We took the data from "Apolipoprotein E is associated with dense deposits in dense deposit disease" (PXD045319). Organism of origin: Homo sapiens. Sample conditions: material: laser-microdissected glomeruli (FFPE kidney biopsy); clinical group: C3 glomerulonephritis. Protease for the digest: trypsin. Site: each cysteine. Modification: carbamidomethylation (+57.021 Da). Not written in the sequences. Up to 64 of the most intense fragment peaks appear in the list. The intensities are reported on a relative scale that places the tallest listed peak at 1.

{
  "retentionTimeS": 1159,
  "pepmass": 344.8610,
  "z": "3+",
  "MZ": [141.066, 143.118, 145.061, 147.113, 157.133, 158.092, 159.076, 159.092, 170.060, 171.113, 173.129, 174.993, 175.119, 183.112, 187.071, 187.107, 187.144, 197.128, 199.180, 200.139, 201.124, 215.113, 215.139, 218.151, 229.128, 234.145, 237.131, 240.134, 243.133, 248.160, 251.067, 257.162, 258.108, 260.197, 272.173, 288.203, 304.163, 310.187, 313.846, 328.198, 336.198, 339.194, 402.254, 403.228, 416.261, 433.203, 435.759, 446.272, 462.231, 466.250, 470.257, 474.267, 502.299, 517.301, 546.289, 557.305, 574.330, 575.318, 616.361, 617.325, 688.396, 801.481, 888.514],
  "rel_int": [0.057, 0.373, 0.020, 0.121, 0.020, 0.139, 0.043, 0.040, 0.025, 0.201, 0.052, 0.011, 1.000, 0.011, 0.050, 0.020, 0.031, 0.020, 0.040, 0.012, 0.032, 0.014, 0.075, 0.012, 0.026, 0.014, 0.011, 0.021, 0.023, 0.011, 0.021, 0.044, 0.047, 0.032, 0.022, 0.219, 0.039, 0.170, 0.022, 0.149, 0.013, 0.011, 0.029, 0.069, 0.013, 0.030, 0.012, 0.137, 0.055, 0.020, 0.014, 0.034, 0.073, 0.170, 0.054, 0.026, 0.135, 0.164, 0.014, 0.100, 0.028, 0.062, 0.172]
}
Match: GSSLK(+14.02)IEER
ID confidence: 90%
PTMs: methylation on K5
Chemical formula: C43H77N13O16
Calculated mass: 1031.5611 Da
Precursor error: +0.0 ppm
Bonds covered: 7 of 8
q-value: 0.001
Source protein: Caldesmon (CALD1, Q05682)
Precursor neutral mass: 1031.561 Da
Order not shown by the fragments: G1-S2
Fragment assignments:
145.061 → b2
158.092 → y1-NH3
175.119 → y1
304.163 → y2
433.203 → y3
435.759 → y7-H2O^2
470.257 → b5-NH3
546.289 → y4
688.396 → y5
801.481 → y6
888.514 → y7